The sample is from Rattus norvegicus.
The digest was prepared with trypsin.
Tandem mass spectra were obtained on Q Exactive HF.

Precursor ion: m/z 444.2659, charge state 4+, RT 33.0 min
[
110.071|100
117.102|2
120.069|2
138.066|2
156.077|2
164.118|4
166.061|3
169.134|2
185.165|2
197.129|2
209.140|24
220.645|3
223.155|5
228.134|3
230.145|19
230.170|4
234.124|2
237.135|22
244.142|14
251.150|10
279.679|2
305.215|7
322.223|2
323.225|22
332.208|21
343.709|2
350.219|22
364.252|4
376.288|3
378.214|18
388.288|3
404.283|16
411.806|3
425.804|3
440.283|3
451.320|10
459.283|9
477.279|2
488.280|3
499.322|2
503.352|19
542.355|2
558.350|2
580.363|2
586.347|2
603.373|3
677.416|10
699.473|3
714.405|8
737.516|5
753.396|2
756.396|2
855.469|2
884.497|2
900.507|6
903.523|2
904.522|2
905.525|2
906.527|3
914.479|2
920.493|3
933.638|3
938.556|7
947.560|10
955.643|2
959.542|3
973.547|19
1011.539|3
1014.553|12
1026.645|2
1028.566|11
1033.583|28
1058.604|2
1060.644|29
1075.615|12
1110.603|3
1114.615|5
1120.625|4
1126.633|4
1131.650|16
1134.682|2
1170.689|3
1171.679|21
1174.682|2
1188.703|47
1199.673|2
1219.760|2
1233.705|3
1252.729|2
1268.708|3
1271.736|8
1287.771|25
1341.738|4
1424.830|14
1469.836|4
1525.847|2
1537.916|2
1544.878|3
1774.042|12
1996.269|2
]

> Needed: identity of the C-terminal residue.
K, lysine.

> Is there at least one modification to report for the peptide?
Yes. What should be reported: a TMTpro tag on K12.

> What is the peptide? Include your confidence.
1. HVLHVQLNRPEK[TMTpro], 0.99

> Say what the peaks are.
110.071	imm. H
209.140	a2
223.155	int LH-CO
228.134	int VQ
237.135	b2
244.142	b4^2
251.150	int LH
305.215	intact tag
322.223	a3
332.208	b3-H2O
350.219	b3
451.320	y1
558.350	a5
580.363	y2
586.347	b5
677.416	y3
714.405	b6
947.560	y5
1060.644	y6
1170.689	y7-H2O
1171.679	y7-NH3
1188.703	y7
1287.771	y8
1424.830	y9
1537.916	y10
1774.042	precursor

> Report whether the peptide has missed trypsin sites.
Zero.